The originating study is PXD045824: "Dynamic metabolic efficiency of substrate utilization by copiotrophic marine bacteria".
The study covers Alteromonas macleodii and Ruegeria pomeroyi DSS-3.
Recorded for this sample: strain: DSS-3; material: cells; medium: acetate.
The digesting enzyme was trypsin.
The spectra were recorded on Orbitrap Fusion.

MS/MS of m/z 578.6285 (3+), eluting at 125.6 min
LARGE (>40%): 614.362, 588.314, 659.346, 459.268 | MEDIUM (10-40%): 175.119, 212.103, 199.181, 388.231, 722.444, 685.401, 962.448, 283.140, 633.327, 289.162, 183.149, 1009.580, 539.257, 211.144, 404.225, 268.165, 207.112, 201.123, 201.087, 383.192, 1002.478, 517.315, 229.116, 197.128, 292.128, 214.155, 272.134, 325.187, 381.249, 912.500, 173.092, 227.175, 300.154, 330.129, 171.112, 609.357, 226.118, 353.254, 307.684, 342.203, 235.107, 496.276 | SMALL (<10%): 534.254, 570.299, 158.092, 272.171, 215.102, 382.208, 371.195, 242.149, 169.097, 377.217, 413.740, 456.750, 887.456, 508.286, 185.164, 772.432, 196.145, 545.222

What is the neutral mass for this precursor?
1732.864 Da, from (m/z − 1.00728) × 3.

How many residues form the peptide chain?
16 residues in total.

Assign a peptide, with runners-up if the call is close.
YAGLEVVDDLAEAVNR
Estimated confidence: 99%
Close rivals: nothing close

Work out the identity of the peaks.
158.092	y1-NH3
175.119	y1
207.112	a2
235.107	b2
242.149	int. AGL
272.134	y2-NH3
289.162	y2
292.128	b3
300.154	int. GLE
330.129	int. VDD
371.195	int. AGLE
388.231	y3
459.268	y4
534.254	b5
570.299	y5-H2O
588.314	y5
633.327	b6
659.346	y6
772.432	y7
887.456	y8
962.448	b9
1002.478	y9
Probably mixed in: LIDPLGIPNIAPLSAAR, 3+, precursor 577.68. Ions: b2 227.175, b3 342.203, y4 404.225, b6 609.357, y6 614.362, y7 685.401, b7 722.444, y10 1009.580